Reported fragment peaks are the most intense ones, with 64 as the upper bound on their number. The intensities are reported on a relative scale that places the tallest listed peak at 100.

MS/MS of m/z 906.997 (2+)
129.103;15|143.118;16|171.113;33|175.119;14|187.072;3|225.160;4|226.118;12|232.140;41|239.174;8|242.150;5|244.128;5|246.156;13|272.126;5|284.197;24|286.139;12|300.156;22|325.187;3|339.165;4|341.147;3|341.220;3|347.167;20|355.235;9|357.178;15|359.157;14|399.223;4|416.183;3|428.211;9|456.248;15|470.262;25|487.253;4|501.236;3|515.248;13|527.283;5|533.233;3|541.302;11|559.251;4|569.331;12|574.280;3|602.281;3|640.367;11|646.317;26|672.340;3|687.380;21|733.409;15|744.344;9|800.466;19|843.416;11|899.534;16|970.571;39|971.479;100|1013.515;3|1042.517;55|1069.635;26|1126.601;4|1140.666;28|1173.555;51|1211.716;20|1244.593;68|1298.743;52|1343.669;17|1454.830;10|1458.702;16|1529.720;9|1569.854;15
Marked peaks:
1298.743  y_14
970.571  y_10
1140.666  y_12
1069.635  y_11
284.197  internal-AVL
687.380  y_7
1211.716  y_13
800.466  y_8
899.534  y_9
1569.854  y_17
359.157  b_3
175.119  y_1
515.248  b_5
246.156  y_2
226.118  b_2-18
843.416  b_9
1454.830  y_16
744.344  b_8
355.235  internal-LGLA
242.150  internal-AAV
244.128  b_2
272.126  internal-DGV
1126.601  b_12
487.253  a_5
341.147  b_3-18
1013.515  b_11
602.281  b_6
416.183  b_4
341.220  internal-AVAV
574.280  a_6
Putative peptide: DKDGVSAAVAVLGLAAEAR (confident)
Modifications: none
Matched intensity: 38%
Neutral mass: 1811.979 Da
Order taken from the database: D1-K2, G13-E17

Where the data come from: Material from Microbacterium sp. was analysed. The sample: strain: HG3. Digestion: trypsin. Spectrometer: Q Exactive HF.